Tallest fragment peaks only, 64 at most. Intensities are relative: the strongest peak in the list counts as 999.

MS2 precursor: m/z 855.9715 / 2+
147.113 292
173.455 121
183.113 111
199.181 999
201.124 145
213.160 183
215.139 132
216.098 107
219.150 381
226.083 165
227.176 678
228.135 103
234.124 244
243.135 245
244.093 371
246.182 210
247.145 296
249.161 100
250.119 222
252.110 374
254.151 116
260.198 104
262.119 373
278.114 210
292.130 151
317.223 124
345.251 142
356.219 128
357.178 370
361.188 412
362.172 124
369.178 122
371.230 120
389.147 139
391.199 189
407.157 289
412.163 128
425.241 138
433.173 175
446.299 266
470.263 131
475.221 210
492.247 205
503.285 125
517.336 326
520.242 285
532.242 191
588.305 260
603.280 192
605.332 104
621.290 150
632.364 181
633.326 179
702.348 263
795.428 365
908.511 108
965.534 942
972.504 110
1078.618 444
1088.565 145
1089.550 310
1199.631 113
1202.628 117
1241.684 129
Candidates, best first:
1. ILENYIGIYDATVVK (confidence 99%)
Modifications: none
Intensity explained: 47%
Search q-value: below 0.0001
Species: Fusobacterium nucleatum
Peak labels:
y1: 147.11
a2: 199.18
b2: 227.18
y2: 246.18
y3: 345.25
b3: 356.22
LEN internal: 357.18
ATVV internal: 371.23
ENY-H2O internal: 389.15
NYI internal: 391.20
ENY internal: 407.16
y4: 446.30
b4: 470.26
y5: 517.34
LENY internal: 520.24
a5: 605.33
y6: 632.36
b5: 633.33
y7: 795.43
y8: 908.51
y9: 965.53
y10: 1078.62
y11: 1241.68

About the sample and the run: Organism(s): Fusobacterium nucleatum subsp. nucleatum ATCC 23726. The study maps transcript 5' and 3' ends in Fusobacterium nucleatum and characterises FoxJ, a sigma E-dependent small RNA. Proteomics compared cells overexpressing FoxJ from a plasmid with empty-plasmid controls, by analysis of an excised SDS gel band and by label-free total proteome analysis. Sample details: strain: ATCC 23726; material: cells; genome: NZ_CP028109.1. The digestion used trypsin. Peptides were fragmented with HCD and the spectra were recorded on Orbitrap Fusion.